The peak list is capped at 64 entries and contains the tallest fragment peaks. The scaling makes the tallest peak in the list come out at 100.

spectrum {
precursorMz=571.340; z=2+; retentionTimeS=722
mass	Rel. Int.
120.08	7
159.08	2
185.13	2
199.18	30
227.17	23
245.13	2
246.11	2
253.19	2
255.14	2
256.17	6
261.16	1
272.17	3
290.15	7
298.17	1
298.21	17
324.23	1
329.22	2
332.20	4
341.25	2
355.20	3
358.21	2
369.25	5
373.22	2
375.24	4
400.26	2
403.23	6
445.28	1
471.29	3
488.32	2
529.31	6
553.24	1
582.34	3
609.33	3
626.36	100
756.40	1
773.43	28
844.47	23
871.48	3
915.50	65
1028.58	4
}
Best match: LLAAFPGVTPR, 99%
Mods: none
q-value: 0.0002
Residues whose order the peaks leave open: G7-V8, P10-R11
Peak annotations: 272.17 y2 +PR; 373.22 y3 +T; 529.31 y5 +GV; 626.36 y6 +P; 773.43 y7 +F; 844.47 y8 +A; 915.50 y9 +A; 1028.58 y10 +L; 227.17 b2 +LL; 298.21 b3 +A; 369.25 b4 +A; 255.14 y2-NH3; 609.33 y6-NH3; 756.40 y7-NH3; 199.18 a2; 341.25 a4; 185.13 internal LA; 245.13 internal FP; 256.17 internal LAA; 290.15 internal AAF; 298.17 internal VTP; 355.20 internal PGVT; 403.23 internal LAAF; 120.08 immonium F

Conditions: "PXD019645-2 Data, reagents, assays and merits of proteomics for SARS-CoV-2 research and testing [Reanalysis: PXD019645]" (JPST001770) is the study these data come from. Proteins were subjected to digestion with trypsin. The data come from Orbitrap Fusion Lumos.